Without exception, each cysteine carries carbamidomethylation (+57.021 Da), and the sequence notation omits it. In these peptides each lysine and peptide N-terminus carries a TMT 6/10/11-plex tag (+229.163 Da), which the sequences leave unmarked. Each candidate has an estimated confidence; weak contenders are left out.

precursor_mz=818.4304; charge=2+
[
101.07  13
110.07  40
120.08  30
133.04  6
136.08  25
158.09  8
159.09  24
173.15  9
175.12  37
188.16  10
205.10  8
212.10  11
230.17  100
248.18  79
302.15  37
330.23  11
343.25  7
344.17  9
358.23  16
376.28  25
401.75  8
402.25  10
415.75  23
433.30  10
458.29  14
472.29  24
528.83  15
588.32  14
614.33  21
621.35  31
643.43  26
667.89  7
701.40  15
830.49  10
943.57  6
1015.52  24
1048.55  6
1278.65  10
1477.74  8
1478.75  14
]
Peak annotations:
175.12,y1 +R
621.35,y4 +IFW
1048.55,y8
1278.65,y10 +TE
358.23,b1 +Q
588.32,b3 +TE
701.40,b4 +I
1015.52,b7 +AQD
158.09,y1-NH3
344.17,y2-NH3
330.23,a1
101.07,Q immonium
120.08,F immonium
159.09,W immonium
230.17,tag ion
Match: QTEIAQDIFWR
Est. probability: 90%
Alternative assignments: none close
Chemical formula: C72[13C]4H115N18[15N]O21
Theoretical neutral mass: 1634.8619 Da
Precursor error: -9.6 ppm
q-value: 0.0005
From protein: Methionine--tRNA ligase, cytoplasmic (MARS1, A0A669BC95)
Protein positions: 385-395
Protein's organism: Oreochromis niloticus

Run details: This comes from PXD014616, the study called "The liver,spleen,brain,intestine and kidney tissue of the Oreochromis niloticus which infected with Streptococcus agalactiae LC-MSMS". The analysed material came from Oreochromis niloticus niloticus. Sample conditions: fraction: 10. Enzymatic digestion was performed using trypsin. For these measurements the instrument was Q Exactive and fragmentation was done by HCD.